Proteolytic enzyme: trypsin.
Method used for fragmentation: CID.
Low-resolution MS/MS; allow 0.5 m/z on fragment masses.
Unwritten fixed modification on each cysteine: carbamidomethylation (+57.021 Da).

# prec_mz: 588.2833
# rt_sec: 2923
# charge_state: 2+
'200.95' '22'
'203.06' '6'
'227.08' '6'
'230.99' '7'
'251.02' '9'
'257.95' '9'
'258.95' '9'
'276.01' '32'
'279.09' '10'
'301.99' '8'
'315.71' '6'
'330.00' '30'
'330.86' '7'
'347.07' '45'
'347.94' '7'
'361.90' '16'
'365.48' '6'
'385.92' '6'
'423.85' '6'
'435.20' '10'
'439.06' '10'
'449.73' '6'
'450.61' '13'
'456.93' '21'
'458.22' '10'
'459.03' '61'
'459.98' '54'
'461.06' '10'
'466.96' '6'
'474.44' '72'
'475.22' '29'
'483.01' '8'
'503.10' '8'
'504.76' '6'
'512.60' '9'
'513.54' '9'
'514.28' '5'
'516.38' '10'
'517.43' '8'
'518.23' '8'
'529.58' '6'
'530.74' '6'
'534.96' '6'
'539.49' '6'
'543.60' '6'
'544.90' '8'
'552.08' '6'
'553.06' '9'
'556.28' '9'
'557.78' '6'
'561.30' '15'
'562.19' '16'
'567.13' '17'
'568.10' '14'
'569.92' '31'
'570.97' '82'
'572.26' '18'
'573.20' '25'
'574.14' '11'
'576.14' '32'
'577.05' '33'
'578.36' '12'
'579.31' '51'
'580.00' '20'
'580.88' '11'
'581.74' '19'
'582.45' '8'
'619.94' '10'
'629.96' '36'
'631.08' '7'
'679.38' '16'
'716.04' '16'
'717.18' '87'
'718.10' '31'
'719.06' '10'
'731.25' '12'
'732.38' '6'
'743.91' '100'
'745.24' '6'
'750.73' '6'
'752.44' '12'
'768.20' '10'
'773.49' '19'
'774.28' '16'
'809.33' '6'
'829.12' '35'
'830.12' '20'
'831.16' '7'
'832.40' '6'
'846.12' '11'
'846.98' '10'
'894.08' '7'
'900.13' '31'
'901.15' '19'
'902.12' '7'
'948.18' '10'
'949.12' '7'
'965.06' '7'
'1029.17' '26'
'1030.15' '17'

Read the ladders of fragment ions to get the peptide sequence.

Converting the precursor at m/z 588.2833 (2+) to neutral mass gives 1174.552 Da.

y series, C-terminal end first, starting from the mass of water plus a proton (19.018):
y2 276.01: +256.99 = maybe A + W, or C(+57.02) + P, or E + K/Q, or R + T; order not shown
y3 347.07: +71.06 = A
y? 717.18: +370.11 = an unresolved gap
y? 846.12: +128.94 = E
Spacing between the final y ion and MH+: 329.44 = an unresolved gap

We read the b series from the N-terminus, starting from a proton (1.007):
b2 258.95: +257.94 = maybe E + E
b3 330.00: +71.05 = A
b4 459.03: +129.03 = E
b6 716.04: +257.01 = maybe A + W, or C(+57.02) + P, or E + K/Q, or R + T; order not shown
b7 829.12: +113.08 = L/I
b8 900.13: +71.01 = A
b9 1029.17: +129.04 = E
The last b ion falls 128.38 short of MH+ minus water, which corresponds to K/Q

Reading, N- to C-terminus: [gap 257.94]AE[gap 257.01]LAE(K/Q) (unresolved stretches are given as masses). Any L could be I.

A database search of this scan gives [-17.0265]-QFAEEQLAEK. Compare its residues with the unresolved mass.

[-17.0265]-QF accounts for the 257.94 gap (calc. 258.100).
EQ accounts for the 257.01 gap (calc. 257.101).
The whole peptide comes to 1174.551 Da, against 1174.552 measured.

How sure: very likely, 95%
Annotation: 717.18 = y6, 459.03 = b4, 579.31 = p-H2O²⁺, 347.07 = y3, 829.12 = b7, 276.01 = y2, 718.10 = y6 iso1, 900.13 = b8, 330.00 = b3, 1029.17 = b9, 830.12 = b7 iso1, 901.15 = b8 iso1, 1030.15 = b9 iso1, 716.04 = b6, 846.12 = y7, 258.95 = b2, 257.95 = y2-H2O, 301.99 = a3, 230.99 = a2